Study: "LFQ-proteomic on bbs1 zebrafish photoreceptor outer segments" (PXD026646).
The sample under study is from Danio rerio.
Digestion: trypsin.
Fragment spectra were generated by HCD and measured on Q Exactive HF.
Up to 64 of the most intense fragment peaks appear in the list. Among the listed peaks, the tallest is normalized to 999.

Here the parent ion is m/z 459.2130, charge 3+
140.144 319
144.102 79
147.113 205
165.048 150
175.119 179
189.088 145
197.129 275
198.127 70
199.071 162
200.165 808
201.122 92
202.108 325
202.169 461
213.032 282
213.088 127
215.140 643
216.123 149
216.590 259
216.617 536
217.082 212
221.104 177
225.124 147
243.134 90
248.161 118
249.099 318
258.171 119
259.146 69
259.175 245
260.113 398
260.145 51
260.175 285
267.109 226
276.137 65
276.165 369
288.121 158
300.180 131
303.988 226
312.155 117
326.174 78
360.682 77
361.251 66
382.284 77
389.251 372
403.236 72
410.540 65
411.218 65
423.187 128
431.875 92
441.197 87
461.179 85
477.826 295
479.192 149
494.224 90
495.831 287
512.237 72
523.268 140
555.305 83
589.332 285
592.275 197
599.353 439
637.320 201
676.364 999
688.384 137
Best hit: EHPDIM(ox)EM(ox)LTK
ID confidence: 0.90
Intensity explained: 12%; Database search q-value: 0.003; Source protein: Guanylate cyclase activator 1C (guca1c, Q8UUX9); Species: Danio rerio; Neutral mass: 1374.617 Da
Explained peaks: 147.113 y1 +K, 248.161 y2 +T, 361.251 y3 +L, 637.320 y5 +EM(ox), 267.109 b2 +EH, 479.192 b4 +PD, 592.275 b5 +I, 249.099 b2-H2O, 461.179 b4-H2O